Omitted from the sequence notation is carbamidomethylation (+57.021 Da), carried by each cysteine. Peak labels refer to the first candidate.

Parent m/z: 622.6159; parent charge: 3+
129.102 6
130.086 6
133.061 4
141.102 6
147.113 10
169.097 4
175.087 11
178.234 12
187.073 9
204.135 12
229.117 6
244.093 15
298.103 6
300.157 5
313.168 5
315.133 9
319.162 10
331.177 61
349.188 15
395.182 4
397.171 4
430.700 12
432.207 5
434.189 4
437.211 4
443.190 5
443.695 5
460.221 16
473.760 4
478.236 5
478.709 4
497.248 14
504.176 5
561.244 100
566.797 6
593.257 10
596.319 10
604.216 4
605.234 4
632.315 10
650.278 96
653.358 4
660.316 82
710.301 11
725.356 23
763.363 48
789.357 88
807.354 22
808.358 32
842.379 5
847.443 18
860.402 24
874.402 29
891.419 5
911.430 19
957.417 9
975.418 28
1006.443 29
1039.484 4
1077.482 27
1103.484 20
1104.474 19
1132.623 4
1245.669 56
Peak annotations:
  147.113 y1 +K
  349.188 y2 +W(+15.99)
  478.236 y3 +E
  593.257 y4 +D
  650.278 y5 +G
  763.363 y6 +L
  891.419 y7 +Q
  1006.443 y8 +D
  1077.482 y9 +A
  432.207 b4
  561.244 b5 +E
  660.316 b6 +V
  789.357 b7 +E
  395.182 b7++
  860.402 b8 +A
  430.700 b8++
  975.418 b9 +D
  1103.484 b10 +Q
  129.102 y1-H2O
  130.086 y1-NH3
  331.177 y2-H2O
  460.221 y3-H2O
  874.402 y7-NH3
  437.211 y7-H2O++
  497.248 b5-CH4SO
  596.319 b6-CH4SO
  725.356 b7-CH4SO
  842.379 b8-H2O
  957.417 b9-H2O
  1039.484 b10-CH4SO
  632.315 a6
  187.073 AD internal
  229.117 EV internal
  244.093 DQ internal
  300.157 AEV internal
  315.133 ADQ internal
  504.176 GDEW(+15.99) internal
Interpretation: RM(+15.99)GAEVEADQLGDEW(+15.99)K
Estimated probability: 90%
Theoretical neutral mass: 1864.8261 Da; Mass error: -0.1 ppm; Intensity explained: 74%; Bonds covered: 12 of 15; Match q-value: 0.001; Observed mass: 1864.826 Da; Order not fixed by the main ion series: R1-A4

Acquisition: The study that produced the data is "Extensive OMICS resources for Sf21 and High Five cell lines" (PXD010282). Organisms in this study: Spodoptera frugiperda and Trichoplusia ni. Conditions of this sample: strain: High Five; material: cells; extract: tryptic peptides, high pH reversed-phase prefractionated; method: MaxQuant Andromeda peak list, HCD FTMS. Protease for the digest: trypsin. Fragments with a clear isotope pattern were recalculated as singly charged ions.